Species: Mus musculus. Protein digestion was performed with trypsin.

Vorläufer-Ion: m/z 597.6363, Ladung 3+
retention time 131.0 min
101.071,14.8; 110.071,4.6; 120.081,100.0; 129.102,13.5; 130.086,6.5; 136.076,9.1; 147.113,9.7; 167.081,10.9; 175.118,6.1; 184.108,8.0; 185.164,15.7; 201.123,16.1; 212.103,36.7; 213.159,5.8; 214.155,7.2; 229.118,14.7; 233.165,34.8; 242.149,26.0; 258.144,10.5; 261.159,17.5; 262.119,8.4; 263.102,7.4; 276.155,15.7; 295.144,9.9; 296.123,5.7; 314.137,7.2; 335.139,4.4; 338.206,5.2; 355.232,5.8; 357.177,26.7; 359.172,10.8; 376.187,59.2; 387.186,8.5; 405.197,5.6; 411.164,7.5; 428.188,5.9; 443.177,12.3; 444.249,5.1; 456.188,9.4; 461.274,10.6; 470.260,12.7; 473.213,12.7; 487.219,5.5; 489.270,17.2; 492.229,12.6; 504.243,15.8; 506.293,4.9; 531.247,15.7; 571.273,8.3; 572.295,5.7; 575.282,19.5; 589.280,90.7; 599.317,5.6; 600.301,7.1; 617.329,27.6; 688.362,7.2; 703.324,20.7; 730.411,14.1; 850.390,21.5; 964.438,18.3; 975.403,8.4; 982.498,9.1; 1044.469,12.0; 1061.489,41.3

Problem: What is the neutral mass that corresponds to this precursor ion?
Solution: Neutral mass = 3 × (m/z − 1.00728) = 1789.887 Da.

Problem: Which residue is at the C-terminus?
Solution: K, lysine.

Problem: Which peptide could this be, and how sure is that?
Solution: IFDLQLPNFNPSEEK
Match probability: 99%

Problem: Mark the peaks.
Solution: Imm-Q 101.071, Imm-F 120.081, y1-H2O 129.102, y1-NH3 130.086, y1 147.113, PN-CO internal 184.108, DL-CO internal 201.123, PN internal 212.103, LQ-CO internal 214.155, DL internal 229.118, a2 233.165, LQ internal 242.149, y2-H2O 258.144, b2 261.159, NF internal 262.119, FD internal 263.102, y2 276.155, y5++ 295.144, PSE-H2O internal 296.123, PSE internal 314.137, LQL internal 355.232, DLQ internal 357.177, PNF internal 359.172, b3 376.187, y3-H2O 387.186, y3 405.197, PSEE internal 443.177, a4 461.274, DLQL internal 470.260, PNFN internal 473.213, b4 489.270, y4 492.229, FDLQ internal 504.243, y9++ 531.247, y5-H2O 571.273, y5 589.280, b5-H2O 599.317, b5-NH3 600.301, b5 617.329, y6 703.324, b6 730.411, y7 850.390, y8 964.438, y9-NH3 1044.469, y9 1061.489